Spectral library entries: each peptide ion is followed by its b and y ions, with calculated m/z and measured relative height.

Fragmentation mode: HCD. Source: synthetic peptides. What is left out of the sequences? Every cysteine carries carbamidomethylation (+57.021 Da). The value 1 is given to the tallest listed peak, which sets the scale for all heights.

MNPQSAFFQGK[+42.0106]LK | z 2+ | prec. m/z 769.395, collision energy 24
	147.1128|0.01 (y1)
	246.0907|0.05 (b2)
	260.1969|0.01 (y2)
	471.2020|0.01 (b4)
	487.3239|0.03 (y4)
	615.3824|0.02 (y5)
	629.2712|0.01 (b6)
	646.8535|1.00 (y11^2)
	703.8750|0.03 (y12^2)
	762.4509|0.06 (y6)
	776.3396|0.01 (b7)
	909.5193|0.09 (y7)
	980.5564|0.06 (y8)
	1067.5884|0.13 (y9)
	1195.6470|0.02 (y10)
	1292.6997|0.10 (y11)

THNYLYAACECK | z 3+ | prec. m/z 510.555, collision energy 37
	147.1128|0.13 (y1)
	239.1139|0.82 (b2)
	298.6120|0.05 (y4^2)
	307.1435|0.90 (y2)
	334.1306|0.02 (y5^2)
	353.1568|0.78 (b3)
	436.1860|0.21 (y3)
	516.2201|1.00 (b4)
	596.2167|0.62 (y4)
	629.3042|0.61 (b5)
	667.2538|0.67 (y5)
	738.2909|0.60 (y6)
	792.3675|0.17 (b6)
	863.4046|0.05 (b7)
	901.3542|0.16 (y7)

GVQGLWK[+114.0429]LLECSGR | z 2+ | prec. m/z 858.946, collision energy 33
	157.0972|0.12 (b2)
	175.1190|0.07 (y1)
	232.1404|0.07 (y2)
	319.1725|0.12 (y3)
	342.1772|0.26 (b4)
	455.2613|0.17 (b5)
	479.2031|0.35 (y4)
	538.7795|0.05 (y8^2)
	608.2457|0.50 (y5)
	631.8192|0.18 (y9^2)
	641.3406|0.25 (b6)
	688.3612|0.04 (y10^2)
	716.8719|0.05 (y11^2)
	721.3298|0.71 (y6)
	771.8903|0.27 (b13^2)
	780.9012|0.06 (y12^2)
	830.4354|0.05 (y13^2)
	834.4138|1.00 (y7)
	883.4785|0.11 (b7)
	996.5625|0.10 (b8)
	1076.5518|0.84 (y8)
	1109.6466|0.06 (b9)
	1262.6310|1.00 (y9)
	1375.7151|0.17 (y10)
	1432.7366|0.45 (y11)
	1560.7952|0.06 (y12)

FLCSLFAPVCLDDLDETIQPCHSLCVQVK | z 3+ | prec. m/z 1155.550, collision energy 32
	147.1128|0.05 (y1)
	246.1812|0.07 (y2)
	261.1598|0.35 (b2)
	374.2398|0.16 (y3)
	421.1904|0.26 (b3)
	473.3082|0.15 (y4)
	508.2224|0.26 (b4)
	614.3022|0.09 (y10^2)
	621.3065|0.11 (b5)
	633.3389|0.19 (y5)
	746.4229|0.07 (y6)
	785.3975|0.06 (y13^2)
	833.4550|0.19 (y7)
	839.4120|0.07 (b7)
	963.9742|0.05 (y16^2)
	970.5139|0.07 (y8)
	1021.4877|0.04 (y17^2)
	1130.5446|0.04 (y9)
	1135.5432|0.05 (y19^2)
	1215.5586|0.11 (y20^2)
	1227.5973|1.00 (y10)
	1313.6191|0.32 (y22^2)
	1355.6559|0.16 (y11)
	1422.6719|0.10 (y24^2)
	1423.6748|0.23 (b12)
	1468.7399|0.06 (y12)
	1569.7876|0.11 (y13)
	1698.8302|0.11 (y14)